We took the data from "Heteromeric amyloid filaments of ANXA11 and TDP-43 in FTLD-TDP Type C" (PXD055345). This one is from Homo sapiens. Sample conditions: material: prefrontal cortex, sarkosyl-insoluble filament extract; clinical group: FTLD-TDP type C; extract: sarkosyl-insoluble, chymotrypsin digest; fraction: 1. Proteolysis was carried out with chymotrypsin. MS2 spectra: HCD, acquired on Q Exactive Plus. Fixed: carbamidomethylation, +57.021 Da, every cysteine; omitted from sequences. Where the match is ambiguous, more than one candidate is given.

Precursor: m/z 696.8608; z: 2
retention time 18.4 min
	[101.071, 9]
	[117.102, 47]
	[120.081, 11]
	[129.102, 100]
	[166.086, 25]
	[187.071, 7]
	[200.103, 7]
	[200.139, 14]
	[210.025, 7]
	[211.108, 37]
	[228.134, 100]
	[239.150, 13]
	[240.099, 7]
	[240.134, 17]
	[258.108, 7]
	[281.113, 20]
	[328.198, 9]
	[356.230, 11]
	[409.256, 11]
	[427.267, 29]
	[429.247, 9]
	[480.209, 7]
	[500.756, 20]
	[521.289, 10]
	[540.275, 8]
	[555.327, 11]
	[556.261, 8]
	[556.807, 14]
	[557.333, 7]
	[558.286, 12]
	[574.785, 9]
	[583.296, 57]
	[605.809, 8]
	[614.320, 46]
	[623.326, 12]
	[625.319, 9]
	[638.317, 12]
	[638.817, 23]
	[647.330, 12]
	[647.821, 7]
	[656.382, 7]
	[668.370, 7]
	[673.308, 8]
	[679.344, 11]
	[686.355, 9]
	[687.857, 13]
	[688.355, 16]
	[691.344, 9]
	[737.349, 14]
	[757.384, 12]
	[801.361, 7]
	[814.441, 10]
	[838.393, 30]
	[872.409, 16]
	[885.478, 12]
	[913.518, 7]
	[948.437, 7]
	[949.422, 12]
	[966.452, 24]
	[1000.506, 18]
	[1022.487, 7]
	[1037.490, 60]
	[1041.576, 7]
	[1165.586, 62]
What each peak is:
101.071 imm Q
120.081 imm F
166.086 y1
187.071 int. AD
200.103 int. AQ
200.139 a2
211.108 b2-NH3
228.134 b2
240.099 int. EQ-H2O
258.108 int. EQ
281.113 y2
328.198 int. QKA
356.230 b3
409.256 b4-H2O
427.267 b4
429.247 int. KAQT
480.209 y4
521.289 b9++
555.327 b5
556.807 b10++
574.785 y10-NH3++
583.296 y10++
605.809 b11-NH3++
614.320 b11++
638.317 y11-H2O++
638.817 y11-NH3++
647.330 y11++
687.857 precursor-H2O++
688.355 precursor-H2O++ isotope
737.349 y6
838.393 y7
913.518 b8
948.437 y8-H2O
949.422 y8-NH3
966.452 y8
1037.490 y9
1041.576 b9
1165.586 y10
Best hit: VQKAQTKEQADF
P(correct): 99%
Modifications: none
Calculated monoisotopic mass: 1391.7045 Da
Mass error: +1.8 ppm
Backbone bonds with an ion: 10 of 11
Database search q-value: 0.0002
Precursor neutral mass: 1391.707 Da
Residues whose order the peaks leave open: K7-E8